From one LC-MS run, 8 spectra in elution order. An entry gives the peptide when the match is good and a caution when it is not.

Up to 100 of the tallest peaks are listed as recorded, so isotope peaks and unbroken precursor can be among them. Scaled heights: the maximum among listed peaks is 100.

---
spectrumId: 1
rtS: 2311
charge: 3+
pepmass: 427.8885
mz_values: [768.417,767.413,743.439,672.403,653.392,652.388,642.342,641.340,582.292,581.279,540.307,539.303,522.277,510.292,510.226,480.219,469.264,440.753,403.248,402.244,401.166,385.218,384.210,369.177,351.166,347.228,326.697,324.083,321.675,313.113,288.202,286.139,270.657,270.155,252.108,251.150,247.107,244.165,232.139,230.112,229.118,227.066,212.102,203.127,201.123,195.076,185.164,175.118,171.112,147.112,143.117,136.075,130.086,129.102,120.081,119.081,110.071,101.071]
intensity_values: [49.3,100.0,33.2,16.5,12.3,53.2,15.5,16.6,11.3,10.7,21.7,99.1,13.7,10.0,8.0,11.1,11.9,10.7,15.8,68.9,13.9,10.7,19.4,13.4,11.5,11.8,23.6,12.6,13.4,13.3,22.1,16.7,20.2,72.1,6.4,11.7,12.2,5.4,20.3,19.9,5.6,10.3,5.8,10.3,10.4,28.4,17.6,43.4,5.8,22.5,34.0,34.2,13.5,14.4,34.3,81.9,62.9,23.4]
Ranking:
  TQDGIDLHNLR (confidence 0.99)
Observed mass: 1280.644 Da
Peak labels: 175.118: y1, 288.202: y2, 402.244: y3, 539.303: y4, 270.155: y4^2+, 652.388: y5, 326.697: y5^2+, 767.413: y6, 384.210: y6^2+, 440.753: y7^2+, 469.264: y8^2+, 230.112: b2, 385.218: y3-17, 522.277: y4-17, 582.292: y10-17^2+, 212.102: b2-18, 143.117: GI-28 internal, 171.112: GI internal, 201.123: ID-28 internal, 229.118: ID internal, 251.150: LH internal, 252.108: HN internal, 286.139: DGI internal, 401.166: DGID internal, 480.219: DLHN internal, 101.071: Q immonium, 110.071: H immonium, 270.657: y4^2+ M+1, 403.248: y3 M+1, 540.307: y4 M+1, 653.392: y5 M+1, 768.417: y6 M+1

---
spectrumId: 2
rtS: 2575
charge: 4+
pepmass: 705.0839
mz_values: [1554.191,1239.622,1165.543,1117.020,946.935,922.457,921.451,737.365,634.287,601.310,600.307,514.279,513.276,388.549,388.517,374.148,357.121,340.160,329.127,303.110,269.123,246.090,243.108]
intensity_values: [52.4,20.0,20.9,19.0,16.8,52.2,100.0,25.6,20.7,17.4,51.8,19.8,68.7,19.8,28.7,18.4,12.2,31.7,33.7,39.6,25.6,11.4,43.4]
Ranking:
  MNGALPGNAVEQEHEGFLPSHSPSPGR as its M+2 isotope (confidence 0.45)
  MNGALPGN(+0.98)AVEQEHEGFLPSHSPSPGR as its M+1 isotope (confidence 0.35)
  MNGALPGNAVEQ(+0.98)EHEGFLPSHSPSPGR as its M+1 isotope (confidence 0.05)
Protein: Sodium-coupled neutral amino acid transporter 5 (SLC38A5, Q5E9S9); Observed mass: 2816.306 Da (M+2 peak)
Peak labels (best match): 513.276: y5, 600.307: y6, 737.365: y7, 921.451: y9, 246.090: b2, 303.110: b3, 374.148: b4, 357.121: b4-17, 243.108: NGA internal, 269.123: PGN internal, 340.160: PGNA internal, 514.279: y5 M+1, 601.310: y6 M+1, 922.457: y9 M+1

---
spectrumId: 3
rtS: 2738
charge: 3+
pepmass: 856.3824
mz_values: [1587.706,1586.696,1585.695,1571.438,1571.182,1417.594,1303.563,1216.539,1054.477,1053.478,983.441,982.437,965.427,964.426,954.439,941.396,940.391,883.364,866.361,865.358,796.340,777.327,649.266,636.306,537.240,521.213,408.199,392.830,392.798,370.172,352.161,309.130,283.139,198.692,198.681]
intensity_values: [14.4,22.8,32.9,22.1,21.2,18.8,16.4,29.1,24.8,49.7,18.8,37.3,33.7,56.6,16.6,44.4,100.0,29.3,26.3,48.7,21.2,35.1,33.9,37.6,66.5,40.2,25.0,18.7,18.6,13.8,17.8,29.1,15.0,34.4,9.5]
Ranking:
  (+57.02)-HNVEVC(+57.02)SVPANSYIYQQGC(+57.02)ER (confidence 0.70)
Observed mass: 2566.125 Da
Peak labels: 521.213: y4, 649.266: y5, 777.327: y6, 940.391: y7, 1053.478: y8, 1216.539: y9, 1303.563: y10, 1417.594: y11, 1585.695: y13, 309.130: b2, 408.199: b3, 537.240: b4, 636.306: b5, 796.340: b6, 883.364: b7, 982.437: b8, 865.358: b7-18, 964.426: b8-18, 954.439: a8, 283.139: PAN internal, 370.172: PANS internal, 866.361: b7-18 M+1, 941.396: y7 M+1, 965.427: b8-18 M+1, 983.441: b8 M+1, 1054.477: y8 M+1, 1586.696: y13 M+1, 1587.706: y13 M+2

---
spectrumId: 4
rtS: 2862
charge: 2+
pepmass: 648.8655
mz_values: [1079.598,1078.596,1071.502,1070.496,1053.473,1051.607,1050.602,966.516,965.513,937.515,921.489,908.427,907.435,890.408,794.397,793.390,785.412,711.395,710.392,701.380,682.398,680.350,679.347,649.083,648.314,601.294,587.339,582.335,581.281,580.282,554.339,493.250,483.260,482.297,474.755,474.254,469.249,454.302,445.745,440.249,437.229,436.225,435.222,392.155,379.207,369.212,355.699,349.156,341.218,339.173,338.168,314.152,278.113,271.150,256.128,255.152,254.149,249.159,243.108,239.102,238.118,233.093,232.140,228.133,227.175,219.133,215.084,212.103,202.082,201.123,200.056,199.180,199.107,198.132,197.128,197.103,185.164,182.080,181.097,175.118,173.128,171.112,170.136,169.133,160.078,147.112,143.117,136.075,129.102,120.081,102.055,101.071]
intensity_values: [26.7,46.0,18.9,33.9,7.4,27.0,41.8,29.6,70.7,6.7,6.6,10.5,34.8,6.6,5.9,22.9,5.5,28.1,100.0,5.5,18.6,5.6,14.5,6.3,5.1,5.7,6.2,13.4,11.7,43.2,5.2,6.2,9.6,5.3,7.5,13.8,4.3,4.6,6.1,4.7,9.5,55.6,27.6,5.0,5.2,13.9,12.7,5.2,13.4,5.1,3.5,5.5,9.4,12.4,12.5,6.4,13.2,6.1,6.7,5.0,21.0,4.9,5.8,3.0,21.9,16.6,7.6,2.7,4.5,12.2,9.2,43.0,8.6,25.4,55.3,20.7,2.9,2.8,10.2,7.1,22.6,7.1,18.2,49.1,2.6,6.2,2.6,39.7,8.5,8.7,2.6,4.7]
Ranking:
  (+57.02)-GRPTLQPTGLLS (confidence 0.60)
Observed mass: 1295.716 Da
Peak labels: 219.133: y2, 587.339: y6, 271.150: b2, 469.249: b4, 582.335: b5, 710.392: b6, 355.699: b6^2+, 965.513: b9, 483.260: b9^2+, 1078.596: b10, 201.123: y2-18, 445.745: b8-18^2+, 474.254: b9-18^2+, 554.339: a5, 682.398: a6, 937.515: a9, 1050.602: a10, 238.118: PTG-18 internal, 256.128: PTG internal, 369.212: PTGL internal, 440.249: PTLQ internal, 482.297: PTGLL internal, 101.071: Q immonium, 474.755: b9-18^2+ M+1, 711.395: b6 M+1, 966.516: b9 M+1, 1051.607: a10 M+1, 1079.598: b10 M+1

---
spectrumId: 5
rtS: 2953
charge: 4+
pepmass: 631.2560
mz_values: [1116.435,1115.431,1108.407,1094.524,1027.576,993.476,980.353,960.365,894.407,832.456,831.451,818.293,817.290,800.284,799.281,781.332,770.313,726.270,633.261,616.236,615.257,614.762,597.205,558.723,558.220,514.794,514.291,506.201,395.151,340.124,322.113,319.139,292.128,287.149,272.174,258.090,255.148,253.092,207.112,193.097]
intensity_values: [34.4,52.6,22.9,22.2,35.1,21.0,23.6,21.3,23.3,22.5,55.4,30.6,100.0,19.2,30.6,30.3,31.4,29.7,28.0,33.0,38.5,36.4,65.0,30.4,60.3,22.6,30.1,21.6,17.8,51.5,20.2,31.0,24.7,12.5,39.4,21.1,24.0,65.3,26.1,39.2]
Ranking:
  DHSPC(+57.02)YGYQWLSEEHQDAYH (confidence 0.99)
Protein: Alpha-2-macroglobulin (A2M, Q7SIH1); Observed mass: 2520.995 Da
Peak labels: 319.139: y2, 633.261: y5, 770.313: y6, 1115.431: y9, 558.220: y9^2+, 614.762: y10^2+, 253.092: b2, 340.124: b3, 597.205: b5, 817.290: b7, 980.353: b8, 1108.407: b9, 616.236: y5-17, 322.113: b3-18, 799.281: b7-18, 258.090: PC(+57.02) internal, 292.128: YQ internal, 558.723: y9^2+ M+1, 800.284: b7-18 M+1, 818.293: b7 M+1, 1116.435: y9 M+1

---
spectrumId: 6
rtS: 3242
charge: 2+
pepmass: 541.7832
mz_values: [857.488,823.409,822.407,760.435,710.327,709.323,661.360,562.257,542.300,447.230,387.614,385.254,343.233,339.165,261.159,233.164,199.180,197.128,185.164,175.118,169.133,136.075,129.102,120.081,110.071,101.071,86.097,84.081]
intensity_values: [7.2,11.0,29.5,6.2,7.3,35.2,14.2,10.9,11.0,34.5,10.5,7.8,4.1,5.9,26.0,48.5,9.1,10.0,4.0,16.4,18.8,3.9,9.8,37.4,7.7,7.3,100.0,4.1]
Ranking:
  IFIFDGSQR (confidence 0.99)
Protein: Leukocyte surface antigen CD47 (CD47, Q9N0K1); Observed mass: 1081.552 Da
Peak labels: 175.118: y1, 447.230: y4, 562.257: y5, 709.323: y6, 822.407: y7, 261.159: b2, 233.164: a2, 86.097: L/I immonium, 101.071: Q immonium, 120.081: F immonium, 710.327: y6 M+1, 823.409: y7 M+1

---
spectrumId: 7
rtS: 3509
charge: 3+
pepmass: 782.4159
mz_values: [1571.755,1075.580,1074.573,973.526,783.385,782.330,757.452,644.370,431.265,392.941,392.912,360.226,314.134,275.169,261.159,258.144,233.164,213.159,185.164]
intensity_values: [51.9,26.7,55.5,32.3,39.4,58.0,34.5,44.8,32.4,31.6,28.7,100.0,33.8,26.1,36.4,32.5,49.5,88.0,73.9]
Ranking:
  IVFIAPTDQGTQTDTLQQLQK (confidence 0.90)
Protein: 55 kDa erythrocyte membrane protein (MPP1, Q17QN6); Observed mass: 2344.226 Da
Peak labels: 275.169: y2, 644.370: y5, 757.452: y6, 973.526: y8, 1074.573: y9, 213.159: b2, 360.226: b3, 258.144: y2-17, 1571.755: b15-17, 185.164: a2, 233.164: FI-28 internal, 261.159: FI internal, 314.134: PTD internal, 431.265: VFIA internal, 1075.580: y9 M+1

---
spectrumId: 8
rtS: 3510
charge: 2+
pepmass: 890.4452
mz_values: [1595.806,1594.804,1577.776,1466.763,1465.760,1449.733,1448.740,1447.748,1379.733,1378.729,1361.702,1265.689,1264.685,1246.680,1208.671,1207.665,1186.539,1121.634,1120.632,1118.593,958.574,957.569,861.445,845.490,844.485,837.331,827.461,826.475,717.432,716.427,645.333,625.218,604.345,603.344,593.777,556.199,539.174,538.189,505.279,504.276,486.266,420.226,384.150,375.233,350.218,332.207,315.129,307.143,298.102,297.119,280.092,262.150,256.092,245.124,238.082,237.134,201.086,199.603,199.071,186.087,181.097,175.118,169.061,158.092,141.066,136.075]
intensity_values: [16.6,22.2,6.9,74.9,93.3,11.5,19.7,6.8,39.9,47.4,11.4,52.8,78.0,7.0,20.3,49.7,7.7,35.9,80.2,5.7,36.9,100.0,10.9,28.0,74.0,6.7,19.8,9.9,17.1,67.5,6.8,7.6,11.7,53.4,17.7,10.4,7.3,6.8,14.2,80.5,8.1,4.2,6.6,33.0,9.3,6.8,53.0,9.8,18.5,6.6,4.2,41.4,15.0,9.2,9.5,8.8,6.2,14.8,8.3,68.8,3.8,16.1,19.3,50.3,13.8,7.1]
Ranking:
  NAESNGSYLQLVEISR (confidence 0.99)
Protein: Alpha-2-HS-glycoprotein (AHSG, P12763); Observed mass: 1778.876 Da
Peak labels: 175.118: y1, 262.150: y2, 375.233: y3, 504.276: y4, 603.344: y5, 716.427: y6, 844.485: y7, 957.569: y8, 1120.632: y9, 1207.665: y10, 1264.685: y11, 1378.729: y12, 1465.760: y13, 1594.804: y14, 186.087: b2, 315.129: b3, 245.124: y2-17, 486.266: y4-18, 826.475: y7-18, 827.461: y7-17, 1246.680: y11-18, 1361.702: y12-17, 1447.748: y13-18, 1448.740: y13-17, 1577.776: y14-17, 169.061: b2-17, 297.119: b3-18, 298.102: b3-17, 384.150: b4-18, 556.199: b6-17, 158.092: a2, 201.086: AE internal, 136.075: Y immonium, 505.279: y4 M+1, 604.345: y5 M+1, 717.432: y6 M+1, 845.490: y7 M+1, 958.574: y8 M+1, 1121.634: y9 M+1, 1208.671: y10 M+1, 1265.689: y11 M+1, 1379.733: y12 M+1, 1449.733: y13-17 M+1, 1466.763: y13 M+1, 1595.806: y14 M+1

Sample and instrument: The analysed material came from Bos taurus. The sample: strain: TBL20 (BL20 infected with Theileria annulata Hissar); material: extracellular vesicles from culture supernatant; treatment: Theileria annulata infection; time: 12 hours conditioning; medium: RPMI with 20% EV-depleted fetal calf serum; extract: ultracentrifugation EV pellet, tryptic digest. Digestion of the proteins employed trypsin. Instrument: Q Exactive.